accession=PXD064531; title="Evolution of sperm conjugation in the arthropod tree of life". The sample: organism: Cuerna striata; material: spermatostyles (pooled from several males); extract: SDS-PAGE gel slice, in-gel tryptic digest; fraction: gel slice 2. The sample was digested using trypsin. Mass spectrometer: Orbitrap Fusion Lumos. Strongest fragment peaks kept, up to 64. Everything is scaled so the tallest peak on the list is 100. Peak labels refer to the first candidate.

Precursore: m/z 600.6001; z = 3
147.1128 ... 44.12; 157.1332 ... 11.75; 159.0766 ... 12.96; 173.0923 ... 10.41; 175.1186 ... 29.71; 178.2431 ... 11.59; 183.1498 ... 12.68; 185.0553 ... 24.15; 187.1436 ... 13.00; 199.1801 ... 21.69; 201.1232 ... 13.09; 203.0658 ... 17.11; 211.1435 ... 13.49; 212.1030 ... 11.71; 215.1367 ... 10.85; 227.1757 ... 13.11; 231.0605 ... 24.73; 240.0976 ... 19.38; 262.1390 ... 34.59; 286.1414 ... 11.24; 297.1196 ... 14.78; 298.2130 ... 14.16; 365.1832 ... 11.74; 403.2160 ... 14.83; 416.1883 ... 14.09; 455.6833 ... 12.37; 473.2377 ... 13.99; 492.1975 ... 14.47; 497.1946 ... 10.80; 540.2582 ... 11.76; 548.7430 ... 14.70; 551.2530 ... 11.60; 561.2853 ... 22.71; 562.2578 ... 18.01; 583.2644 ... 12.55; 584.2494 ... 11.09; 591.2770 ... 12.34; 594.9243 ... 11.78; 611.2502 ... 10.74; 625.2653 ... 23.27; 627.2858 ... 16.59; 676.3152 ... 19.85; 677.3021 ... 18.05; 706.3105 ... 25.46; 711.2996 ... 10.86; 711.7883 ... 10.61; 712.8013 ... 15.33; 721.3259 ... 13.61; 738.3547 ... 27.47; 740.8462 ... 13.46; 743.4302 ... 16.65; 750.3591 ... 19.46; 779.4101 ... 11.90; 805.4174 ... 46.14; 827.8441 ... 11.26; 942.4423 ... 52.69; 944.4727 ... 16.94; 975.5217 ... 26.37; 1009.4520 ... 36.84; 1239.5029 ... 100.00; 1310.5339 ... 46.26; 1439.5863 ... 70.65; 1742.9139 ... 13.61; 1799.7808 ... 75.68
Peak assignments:
mz,ion
147.1128,y1
262.1390,y2
561.2853,y5
676.3152,y6
562.2578,y15+++
231.0605,b2
1239.5029,b11
1310.5339,b12
1439.5863,b13
584.2494,y10-H2O++
740.8462,y13-H2O++
203.0658,a2
594.9243,parent-NH3+++
1799.7808,parent
Candidate: DDASIIQETIDAEVDK with a calcium ion in place of two protons (+37.947 Da) (unlocalised)
Estimated probability: 0.30
Lower-ranked matches: another sequence or form, probability 0.70
Precursor neutral mass: 1798.778 Da